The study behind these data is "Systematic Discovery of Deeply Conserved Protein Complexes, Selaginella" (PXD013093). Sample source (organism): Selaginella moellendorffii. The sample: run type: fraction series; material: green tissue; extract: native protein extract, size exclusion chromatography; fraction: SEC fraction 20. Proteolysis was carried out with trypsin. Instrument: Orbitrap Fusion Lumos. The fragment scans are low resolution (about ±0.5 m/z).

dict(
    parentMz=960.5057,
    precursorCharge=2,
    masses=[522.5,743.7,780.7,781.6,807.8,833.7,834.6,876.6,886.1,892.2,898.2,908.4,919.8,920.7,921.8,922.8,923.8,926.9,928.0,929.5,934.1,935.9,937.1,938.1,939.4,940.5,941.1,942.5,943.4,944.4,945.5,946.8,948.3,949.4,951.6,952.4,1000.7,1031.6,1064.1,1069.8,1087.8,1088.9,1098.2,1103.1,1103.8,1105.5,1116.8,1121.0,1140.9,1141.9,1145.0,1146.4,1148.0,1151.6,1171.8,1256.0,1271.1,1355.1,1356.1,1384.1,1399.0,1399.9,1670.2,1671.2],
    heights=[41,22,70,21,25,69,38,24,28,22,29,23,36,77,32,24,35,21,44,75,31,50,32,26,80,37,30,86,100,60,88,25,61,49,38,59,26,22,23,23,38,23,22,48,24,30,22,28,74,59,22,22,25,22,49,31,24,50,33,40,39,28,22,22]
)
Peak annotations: y4 (522.5) | b7 (780.7) | b7 iso1 (781.6) | y7 (833.7) | y7 iso1 (834.6) | y16^2+ (892.2) | y8 (920.7) | y8 iso1 (921.8) | prec-H2O^2+ (951.6) | b9 (1000.7) | b10-H2O (1069.8) | b10 (1087.8) | b10 iso1 (1088.9) | y10 (1140.9) | y10 iso1 (1141.9) | y11 (1256.0) | y12 (1355.1) | y12 iso1 (1356.1) | b13 (1399.0) | b13 iso1 (1399.9) | y15 (1670.2) | y15 iso1 (1671.2)
Rank 1: HLTDVVDGYSPTLPHLR (prob. 99%)
PTMs: none
Chemical formula: C86H134N24O26
Theoretical neutral mass: 1918.9901 Da
Error: +3.5 ppm
Intensity explained: 35%
Observed mass: 1918.997 Da
Order taken from the database: T3-V5, G8-Y9, P11-L13, P14-R17